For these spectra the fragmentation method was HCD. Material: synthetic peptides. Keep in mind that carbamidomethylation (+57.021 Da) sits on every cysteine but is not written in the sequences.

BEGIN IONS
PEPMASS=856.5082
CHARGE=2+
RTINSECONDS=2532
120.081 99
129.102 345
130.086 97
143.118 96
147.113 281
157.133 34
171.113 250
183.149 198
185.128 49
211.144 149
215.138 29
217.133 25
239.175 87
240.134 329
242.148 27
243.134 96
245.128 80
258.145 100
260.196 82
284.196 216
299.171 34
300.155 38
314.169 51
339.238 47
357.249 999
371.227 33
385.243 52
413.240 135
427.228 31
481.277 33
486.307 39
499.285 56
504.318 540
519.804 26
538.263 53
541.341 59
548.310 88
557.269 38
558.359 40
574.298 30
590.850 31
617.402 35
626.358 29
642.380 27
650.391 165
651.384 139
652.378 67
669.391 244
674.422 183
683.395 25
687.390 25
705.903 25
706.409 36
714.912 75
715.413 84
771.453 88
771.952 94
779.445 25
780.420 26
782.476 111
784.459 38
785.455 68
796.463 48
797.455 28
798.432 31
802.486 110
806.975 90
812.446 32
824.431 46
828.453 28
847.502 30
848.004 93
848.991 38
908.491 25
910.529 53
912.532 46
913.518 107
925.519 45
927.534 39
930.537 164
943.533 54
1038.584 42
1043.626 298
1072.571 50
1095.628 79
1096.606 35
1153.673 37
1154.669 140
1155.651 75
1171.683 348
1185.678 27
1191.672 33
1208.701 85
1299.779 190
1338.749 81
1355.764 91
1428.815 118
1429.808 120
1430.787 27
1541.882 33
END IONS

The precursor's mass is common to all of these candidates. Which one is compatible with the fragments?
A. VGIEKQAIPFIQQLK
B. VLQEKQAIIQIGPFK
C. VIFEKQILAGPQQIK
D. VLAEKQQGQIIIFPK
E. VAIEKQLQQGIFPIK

E, peptide VAIEKQLQQGIFPIK. Matching the b and y ions to the spectrum gives 4 for A, 5 for B, 4 for C, 18 for D and 29 for E.

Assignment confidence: high, 99%
Peak labels: 357.249 [y3] | 504.318 [y4] | 1171.683 [y10] | 129.102 [y1-H2O] | 240.134 [internal EK-H2O] | 1043.626 [y9] | 147.113 [y1] | 171.113 [b2] | 669.391 [b6] | 284.196 [b3] | 183.149 [internal PI-CO] | 1299.779 [y11] | 674.422 [y6] | 650.391 [y11^2+] | 930.537 [y8] | 211.144 [internal PI] | 1154.669 [y10-NH3] | 651.384 [b6-H2O] | 413.240 [b4] | 1429.808 [y12 iso1] | 1428.815 [y12] | 782.476 [b7] | 802.486 [y7] | 913.518 [y8-NH3] | 258.145 [internal EK] | 120.081 [Imm-F] | 130.086 [y1-NH3] | 243.134 [internal IE] | 143.118 [a2] | 771.952 [y13^2+ iso1] | 848.004 [prec-NH3^2+] | 1355.764 [b12] | 806.975 [y14^2+] | 771.453 [y13^2+] | 548.310 [b10^2+] | 1208.701 [b11] | 715.413 [y12^2+ iso1] | 260.196 [y2] | 1338.749 [b12-NH3] | 245.128 [internal FP] | 1095.628 [b10] | 714.912 [y12^2+] | 785.455 [y7-NH3] | 541.341 [b5] | 499.285 [internal IEKQ] | 910.529 [b8] | 385.243 [a4] | 314.169 [internal AIE] | 185.128 [internal AI] | 339.238 [y3-H2O] | 1038.584 [b9] | 486.307 [y4-H2O] | 706.409 [y12-NH3^2+] | 617.402 [y5] | 157.133 [internal AI-CO] | 299.171 [internal QGI] | 1191.672 [b11-NH3] | 371.227 [internal IEK] | 427.228 [internal LQQG] | 847.502 [prec-H2O^2+] | 215.138 [internal IE-CO] | 242.148 [internal QL] | 519.804 [b9^2+] | 705.903 [y12-H2O^2+] | 217.133 [internal FP-CO]